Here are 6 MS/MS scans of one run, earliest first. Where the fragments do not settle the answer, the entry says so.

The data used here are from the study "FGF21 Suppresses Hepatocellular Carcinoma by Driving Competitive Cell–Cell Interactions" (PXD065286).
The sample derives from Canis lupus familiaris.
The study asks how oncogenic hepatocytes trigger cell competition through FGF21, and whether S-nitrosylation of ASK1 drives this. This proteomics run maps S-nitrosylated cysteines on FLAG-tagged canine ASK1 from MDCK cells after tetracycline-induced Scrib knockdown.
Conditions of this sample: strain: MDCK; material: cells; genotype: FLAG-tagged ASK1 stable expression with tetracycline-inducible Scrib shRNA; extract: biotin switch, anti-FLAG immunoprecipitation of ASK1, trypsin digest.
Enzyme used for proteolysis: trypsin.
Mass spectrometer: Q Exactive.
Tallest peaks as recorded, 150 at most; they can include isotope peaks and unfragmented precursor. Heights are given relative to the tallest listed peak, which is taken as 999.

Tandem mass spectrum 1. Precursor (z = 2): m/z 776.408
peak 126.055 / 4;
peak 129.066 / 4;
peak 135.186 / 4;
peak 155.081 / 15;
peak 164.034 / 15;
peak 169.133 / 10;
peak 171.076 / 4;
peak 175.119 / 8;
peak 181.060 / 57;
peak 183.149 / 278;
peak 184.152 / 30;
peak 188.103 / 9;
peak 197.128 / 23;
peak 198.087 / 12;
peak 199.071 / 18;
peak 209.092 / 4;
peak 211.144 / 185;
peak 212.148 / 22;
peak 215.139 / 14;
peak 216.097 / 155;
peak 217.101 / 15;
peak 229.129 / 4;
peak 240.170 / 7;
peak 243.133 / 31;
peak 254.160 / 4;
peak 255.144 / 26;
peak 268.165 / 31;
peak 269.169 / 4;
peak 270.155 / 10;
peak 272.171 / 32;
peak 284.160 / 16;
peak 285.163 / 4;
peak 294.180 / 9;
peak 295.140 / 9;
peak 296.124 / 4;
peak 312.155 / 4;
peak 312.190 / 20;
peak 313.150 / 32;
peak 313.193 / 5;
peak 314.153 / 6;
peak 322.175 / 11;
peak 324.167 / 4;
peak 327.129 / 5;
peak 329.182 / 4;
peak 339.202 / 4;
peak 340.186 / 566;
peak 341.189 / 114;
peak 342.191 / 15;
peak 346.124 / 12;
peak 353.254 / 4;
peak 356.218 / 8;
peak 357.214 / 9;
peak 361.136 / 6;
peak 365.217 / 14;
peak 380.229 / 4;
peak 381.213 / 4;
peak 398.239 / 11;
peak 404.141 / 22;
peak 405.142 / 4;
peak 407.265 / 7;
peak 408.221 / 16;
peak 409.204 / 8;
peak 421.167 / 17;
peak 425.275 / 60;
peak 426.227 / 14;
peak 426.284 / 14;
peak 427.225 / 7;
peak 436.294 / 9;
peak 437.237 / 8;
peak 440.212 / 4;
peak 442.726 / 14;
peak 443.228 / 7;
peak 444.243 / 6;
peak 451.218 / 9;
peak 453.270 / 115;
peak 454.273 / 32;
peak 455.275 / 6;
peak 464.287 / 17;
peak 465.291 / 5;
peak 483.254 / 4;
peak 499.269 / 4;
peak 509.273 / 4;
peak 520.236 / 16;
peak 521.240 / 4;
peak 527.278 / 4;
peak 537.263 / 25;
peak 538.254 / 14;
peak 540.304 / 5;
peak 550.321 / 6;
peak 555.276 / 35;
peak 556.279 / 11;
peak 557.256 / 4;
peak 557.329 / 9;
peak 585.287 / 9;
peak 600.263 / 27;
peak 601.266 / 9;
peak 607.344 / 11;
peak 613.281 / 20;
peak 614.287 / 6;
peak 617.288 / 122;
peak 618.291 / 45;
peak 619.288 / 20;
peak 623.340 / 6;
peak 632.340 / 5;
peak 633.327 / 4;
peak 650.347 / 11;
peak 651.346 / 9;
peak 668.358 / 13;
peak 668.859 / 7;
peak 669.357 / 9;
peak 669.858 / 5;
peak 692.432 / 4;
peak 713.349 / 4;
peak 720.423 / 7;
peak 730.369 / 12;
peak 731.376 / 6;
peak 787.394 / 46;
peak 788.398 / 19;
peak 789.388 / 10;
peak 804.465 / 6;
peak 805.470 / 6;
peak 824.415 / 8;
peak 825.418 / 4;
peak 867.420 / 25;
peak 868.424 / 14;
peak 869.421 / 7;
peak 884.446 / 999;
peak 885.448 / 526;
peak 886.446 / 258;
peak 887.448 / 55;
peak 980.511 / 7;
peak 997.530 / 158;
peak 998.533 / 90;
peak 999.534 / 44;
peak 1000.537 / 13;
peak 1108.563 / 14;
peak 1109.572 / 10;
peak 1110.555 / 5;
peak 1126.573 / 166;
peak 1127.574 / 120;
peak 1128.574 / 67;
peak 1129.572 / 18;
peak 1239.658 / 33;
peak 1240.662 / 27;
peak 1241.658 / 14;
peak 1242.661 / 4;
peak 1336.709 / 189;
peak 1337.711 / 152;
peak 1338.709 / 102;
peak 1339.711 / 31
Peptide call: SQPIEIPGLPVC[+45.9877]PR - 90%
Protein: mitogen-activated protein kinase kinase kinase (MAP3K5, A0A8C0M897)
Explained peaks: 155.08 int PG, 169.13 int PV-28, 175.12 y1, 183.15 int PI-28, 184.15 int PI-28 M+1, 188.10 a2, 197.13 int PV, 198.09 b2-18, 199.07 b2-17, 211.14 int PI, 212.15 int PI M+1, 215.14 int IE-28, 216.10 b2, 217.10 b2 M+1, 243.13 int IE, 254.16 y2-18, 255.14 y2-17, 268.17 int IPG, 269.17 int IPG M+1, 272.17 y2, 295.14 b3-18, 296.12 b3-17, 313.15 b3, 314.15 b3 M+1, 322.18 int PIE-18, 339.20 int QPI, 340.19 int PIE, 341.19 int PIE M+1, 342.19 int PIE M+2, 346.12 int PVC[+45.9877], 356.22 int IEI, 365.22 int PGLP, 404.14 y3-17, 405.14 y3-17 M+1, 408.22 b4-18, 409.20 b4-17, 421.17 y3, 442.73 y8^2+, 443.23 y8^2+ M+1, 453.27 int PIEI, 454.27 int PIEI M+1, 455.28 int PIEI M+2, 464.29 int PGLPV, 465.29 int PGLPV M+1, 499.27 y9^2+, 520.24 y4, 521.24 y4 M+1, 527.28 a5, 537.26 b5-18, 538.25 b5-17, 550.32 int PIEIP, 555.28 b5, 556.28 b5 M+1, 600.26 y5-17, 601.27 y5-17 M+1, 607.34 int PIEIPG, 613.28 int PGLPVC[+45.9877], 614.29 int PGLPVC[+45.9877] M+1, 617.29 y5, 618.29 y5 M+1, 650.35 b6-18, 651.35 b6-18 M+1, 668.36 b6, 669.36 b6 M+1, 713.35 y6-17, 730.37 y6, 731.38 y6 M+1, 787.39 y7, 788.40 y7 M+1, 867.42 y8-17, 868.42 y8-17 M+1, 869.42 y8-17 M+2, 884.45 y8, 885.45 y8 M+1, 886.45 y8 M+2, 887.45 y8 M+3, 980.51 y9-17, 997.53 y9, 998.53 y9 M+1, 999.53 y9 M+2, 1000.54 y9 M+3, 1108.56 y10-18, 1109.57 y10-18 M+1, 1126.57 y10, 1127.57 y10 M+1, 1128.57 y10 M+2, 1129.57 y10 M+3, 1239.66 y11, 1240.66 y11 M+1, 1241.66 y11 M+2, 1242.66 y11 M+3, 1336.71 y12, 1337.71 y12 M+1, 1338.71 y12 M+2, 1339.71 y12 M+3

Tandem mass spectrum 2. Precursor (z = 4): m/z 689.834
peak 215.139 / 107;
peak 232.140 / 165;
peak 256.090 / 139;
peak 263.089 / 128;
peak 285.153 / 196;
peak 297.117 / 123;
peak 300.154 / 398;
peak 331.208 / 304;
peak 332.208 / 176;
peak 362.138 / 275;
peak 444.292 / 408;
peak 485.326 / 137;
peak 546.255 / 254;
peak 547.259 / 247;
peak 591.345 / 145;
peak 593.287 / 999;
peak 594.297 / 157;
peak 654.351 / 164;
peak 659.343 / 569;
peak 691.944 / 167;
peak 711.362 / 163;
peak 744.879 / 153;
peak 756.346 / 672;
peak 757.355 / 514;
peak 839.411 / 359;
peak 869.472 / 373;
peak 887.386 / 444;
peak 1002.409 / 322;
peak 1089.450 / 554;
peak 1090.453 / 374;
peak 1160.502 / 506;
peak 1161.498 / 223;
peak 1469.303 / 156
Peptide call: ALDVM[+15.9949]IPLVQSEGQVASDMYC[+45.9877]LVGR - 90%
Protein: mitogen-activated protein kinase kinase kinase (MAP3K5, A0A8C0M897)
Explained peaks: 232.14 y2, 263.09 int C[+45.9877]L, 285.15 int GQV, 300.15 b3, 331.21 y3, 362.14 int DVM[+15.9949], 444.29 y4, 546.26 b5, 593.29 y5, 659.34 b6, 756.35 y6, 757.36 y6 M+1, 869.47 b8, 887.39 y7, 1002.41 y8, 1089.45 y9, 1090.45 y9 M+1, 1160.50 y10, 1161.50 y10 M+1

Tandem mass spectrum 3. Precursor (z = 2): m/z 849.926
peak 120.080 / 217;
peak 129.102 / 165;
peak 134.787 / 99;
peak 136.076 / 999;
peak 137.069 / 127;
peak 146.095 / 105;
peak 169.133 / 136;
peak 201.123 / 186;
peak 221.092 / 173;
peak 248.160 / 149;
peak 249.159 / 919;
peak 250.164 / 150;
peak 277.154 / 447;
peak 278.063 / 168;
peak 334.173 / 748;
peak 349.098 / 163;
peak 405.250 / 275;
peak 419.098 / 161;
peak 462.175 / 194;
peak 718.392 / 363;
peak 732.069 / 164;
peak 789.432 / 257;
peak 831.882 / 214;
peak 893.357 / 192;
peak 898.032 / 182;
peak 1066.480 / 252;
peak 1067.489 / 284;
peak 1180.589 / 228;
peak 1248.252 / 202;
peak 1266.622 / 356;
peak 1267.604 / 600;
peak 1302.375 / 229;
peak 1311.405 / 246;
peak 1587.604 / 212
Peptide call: LYGVSLC[+45.9877]QAILDETK - 90%
Explained peaks: 129.10 y1-18, 136.08 imm(Y), 201.12 int SL, 221.09 int YG, 248.16 y2, 249.16 a2, 250.16 a2 M+1, 277.15 b2, 278.06 int C[+45.9877]Q, 334.17 b3, 349.10 int C[+45.9877]QA, 718.39 y6, 789.43 y7, 1066.48 y9, 1067.49 y9 M+1, 1266.62 y11

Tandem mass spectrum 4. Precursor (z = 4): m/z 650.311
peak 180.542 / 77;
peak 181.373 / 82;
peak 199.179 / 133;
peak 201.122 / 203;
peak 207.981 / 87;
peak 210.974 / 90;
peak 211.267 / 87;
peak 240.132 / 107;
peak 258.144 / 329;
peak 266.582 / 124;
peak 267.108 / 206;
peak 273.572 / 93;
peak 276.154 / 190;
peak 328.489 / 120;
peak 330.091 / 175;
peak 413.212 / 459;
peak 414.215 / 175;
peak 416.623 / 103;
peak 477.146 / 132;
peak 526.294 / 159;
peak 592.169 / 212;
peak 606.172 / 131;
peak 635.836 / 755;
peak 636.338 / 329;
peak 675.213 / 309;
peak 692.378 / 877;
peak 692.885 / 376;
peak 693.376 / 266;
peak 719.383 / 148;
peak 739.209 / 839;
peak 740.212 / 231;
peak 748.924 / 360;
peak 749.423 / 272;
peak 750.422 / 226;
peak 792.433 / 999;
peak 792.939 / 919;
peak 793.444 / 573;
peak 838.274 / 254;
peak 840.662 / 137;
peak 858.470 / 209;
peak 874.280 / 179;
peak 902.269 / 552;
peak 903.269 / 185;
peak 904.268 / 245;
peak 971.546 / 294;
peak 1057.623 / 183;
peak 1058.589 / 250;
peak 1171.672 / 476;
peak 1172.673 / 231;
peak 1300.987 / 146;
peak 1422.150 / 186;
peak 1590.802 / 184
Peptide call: M[+15.9949]PC[+45.9877]TEDYLSLILNRLC[+45.9877]VLHEK - 90%
Protein: Albumin (ALB, P02769)
Explained peaks: 201.12 int LS, 258.14 y2-18, 267.11 int HE, 276.15 y2, 330.09 b3-64, 413.21 y3, 414.22 y3 M+1, 477.15 int PC[+45.9877]TE, 526.29 y4, 592.17 int PC[+45.9877]TED, 606.17 b5-18, 635.84 y10^2+, 636.34 y10^2+ M+1, 692.38 y11^2+, 692.89 y11^2+ M+1, 739.21 b6, 740.21 b6 M+1, 748.92 y12^2+, 749.42 y12^2+ M+1, 792.43 y13^2+, 792.94 y13^2+ M+1, 793.44 y13^2+ M+2, 838.27 b7-64, 902.27 b7, 903.27 b7 M+1

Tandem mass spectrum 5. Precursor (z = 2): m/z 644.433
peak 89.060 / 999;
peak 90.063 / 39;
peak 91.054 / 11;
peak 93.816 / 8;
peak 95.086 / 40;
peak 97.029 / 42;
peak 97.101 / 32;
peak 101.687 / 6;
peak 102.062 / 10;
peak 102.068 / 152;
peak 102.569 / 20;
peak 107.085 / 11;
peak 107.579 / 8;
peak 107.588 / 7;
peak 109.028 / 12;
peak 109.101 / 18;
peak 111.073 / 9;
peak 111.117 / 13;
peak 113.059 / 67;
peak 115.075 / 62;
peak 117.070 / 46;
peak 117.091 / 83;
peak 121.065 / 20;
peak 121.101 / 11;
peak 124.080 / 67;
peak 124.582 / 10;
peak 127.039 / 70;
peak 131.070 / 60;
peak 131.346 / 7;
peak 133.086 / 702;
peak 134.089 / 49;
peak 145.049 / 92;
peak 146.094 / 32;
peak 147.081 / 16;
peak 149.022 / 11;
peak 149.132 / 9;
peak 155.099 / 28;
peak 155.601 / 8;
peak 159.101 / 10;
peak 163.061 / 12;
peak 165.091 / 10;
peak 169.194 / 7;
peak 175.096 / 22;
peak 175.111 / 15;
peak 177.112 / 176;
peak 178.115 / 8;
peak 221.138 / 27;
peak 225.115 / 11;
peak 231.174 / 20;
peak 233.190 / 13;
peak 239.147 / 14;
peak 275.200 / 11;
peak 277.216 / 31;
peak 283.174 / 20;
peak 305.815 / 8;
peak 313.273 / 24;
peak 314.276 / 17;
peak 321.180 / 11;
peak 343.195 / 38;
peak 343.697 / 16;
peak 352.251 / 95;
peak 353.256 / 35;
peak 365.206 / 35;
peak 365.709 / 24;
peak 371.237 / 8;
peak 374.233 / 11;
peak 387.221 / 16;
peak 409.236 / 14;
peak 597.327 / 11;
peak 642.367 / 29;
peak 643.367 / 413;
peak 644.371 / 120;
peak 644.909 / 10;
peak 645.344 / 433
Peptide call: not identified

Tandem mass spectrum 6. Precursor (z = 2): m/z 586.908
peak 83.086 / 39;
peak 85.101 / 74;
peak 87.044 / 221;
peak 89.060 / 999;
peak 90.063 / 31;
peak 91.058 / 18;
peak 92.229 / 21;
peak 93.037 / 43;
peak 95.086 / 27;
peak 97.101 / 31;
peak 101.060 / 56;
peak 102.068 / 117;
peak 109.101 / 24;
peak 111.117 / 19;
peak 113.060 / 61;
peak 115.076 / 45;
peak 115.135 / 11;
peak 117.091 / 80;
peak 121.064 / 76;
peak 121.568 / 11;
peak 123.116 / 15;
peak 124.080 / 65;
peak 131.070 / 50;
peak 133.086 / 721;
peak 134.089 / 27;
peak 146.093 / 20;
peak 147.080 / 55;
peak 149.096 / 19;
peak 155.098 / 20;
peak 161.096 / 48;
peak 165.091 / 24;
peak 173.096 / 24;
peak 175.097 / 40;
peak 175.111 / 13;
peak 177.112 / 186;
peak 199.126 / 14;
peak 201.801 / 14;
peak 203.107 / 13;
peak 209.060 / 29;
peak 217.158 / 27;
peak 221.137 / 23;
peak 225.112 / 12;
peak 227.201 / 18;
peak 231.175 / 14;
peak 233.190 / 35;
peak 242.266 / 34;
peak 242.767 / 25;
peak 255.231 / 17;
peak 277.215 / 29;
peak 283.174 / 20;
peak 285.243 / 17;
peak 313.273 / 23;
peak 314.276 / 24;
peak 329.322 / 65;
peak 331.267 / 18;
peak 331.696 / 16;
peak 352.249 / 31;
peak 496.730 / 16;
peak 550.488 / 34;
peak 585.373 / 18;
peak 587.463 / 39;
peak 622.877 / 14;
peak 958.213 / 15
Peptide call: no confident match